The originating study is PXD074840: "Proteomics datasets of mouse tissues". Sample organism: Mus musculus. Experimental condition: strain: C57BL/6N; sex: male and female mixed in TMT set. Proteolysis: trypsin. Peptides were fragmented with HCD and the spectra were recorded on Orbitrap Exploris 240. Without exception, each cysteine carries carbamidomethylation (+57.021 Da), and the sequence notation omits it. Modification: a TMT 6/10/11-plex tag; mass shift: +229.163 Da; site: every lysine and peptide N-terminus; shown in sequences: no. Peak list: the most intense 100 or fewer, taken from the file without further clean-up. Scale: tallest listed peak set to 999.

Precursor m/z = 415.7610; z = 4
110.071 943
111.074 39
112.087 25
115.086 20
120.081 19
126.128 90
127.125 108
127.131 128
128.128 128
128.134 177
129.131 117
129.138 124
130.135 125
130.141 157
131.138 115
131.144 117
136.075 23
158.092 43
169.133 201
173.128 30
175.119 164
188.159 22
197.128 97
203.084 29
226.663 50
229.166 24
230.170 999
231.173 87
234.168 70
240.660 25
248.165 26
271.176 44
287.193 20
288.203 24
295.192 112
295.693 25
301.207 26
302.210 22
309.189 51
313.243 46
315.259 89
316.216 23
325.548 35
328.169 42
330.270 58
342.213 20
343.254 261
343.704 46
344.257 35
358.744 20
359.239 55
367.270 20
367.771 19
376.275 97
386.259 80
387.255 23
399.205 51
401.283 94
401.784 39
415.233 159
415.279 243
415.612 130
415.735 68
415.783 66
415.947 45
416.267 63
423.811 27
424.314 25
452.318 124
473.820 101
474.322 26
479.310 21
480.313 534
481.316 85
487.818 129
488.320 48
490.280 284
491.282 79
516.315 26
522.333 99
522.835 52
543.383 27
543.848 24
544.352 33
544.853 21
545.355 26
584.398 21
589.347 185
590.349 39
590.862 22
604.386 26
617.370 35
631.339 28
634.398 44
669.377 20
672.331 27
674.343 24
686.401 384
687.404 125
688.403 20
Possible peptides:
- LHHKPVMALR	secure
Modifications: only the fixed ones | Molecular formula: C70[13C]8H132N20[15N]2O15S | Error: -1.4 ppm | Backbone bonds with an ion: 9 of 9 | Protein match: Alpha-aminoadipic semialdehyde synthase, mitochondrial (Aass, Q99K67) | Location: 20-29 | Neutral mass: 1659.015 Da | Cleavage: one end was not made by the enzyme | Order not fixed by the main ion series: none
Annotation: 110.07: immonium H | 111.07: immonium H 13C | 112.09: immonium R-NH3 | 126.13: reporter ion | 127.13: reporter ion | 127.13: reporter ion | 128.13: reporter ion | 128.13: reporter ion | 129.13: reporter ion | 129.14: reporter ion | 130.14: reporter ion | 130.14: reporter ion | 131.14: reporter ion | 131.14: reporter ion | 158.09: y1-NH3 | 169.13: internal-PV-CO | 175.12: y1 | 197.13: internal-PV | 203.08: internal-MA | 230.17: intact tag | 231.17: intact tag 13C | 240.66: b2²⁺ | 271.18: y2-NH3 | 288.20: y2 | 309.19: b3²⁺ | 315.26: a1 | 325.55: b4³⁺ | 328.17: internal-PVM | 342.21: y3-NH3 | 343.25: b1 | 343.70: y6²⁺ | 344.26: b1 13C | 359.24: y3 | 399.21: internal-PVMA | 452.32: a2 | 479.31: b4-NH3²⁺ | 480.31: b2 | 481.32: b2 13C | 487.82: b4²⁺ | 488.32: b4²⁺ 13C | 490.28: y4 | 491.28: y4 13C | 522.33: y7²⁺ | 522.84: y7²⁺ 13C | 589.35: y5 | 590.35: y5 13C | 590.86: y8²⁺ | 617.37: b3 | 669.38: y6-NH3 | 686.40: y6 | 687.40: y6 13C | 688.40: y6 13C2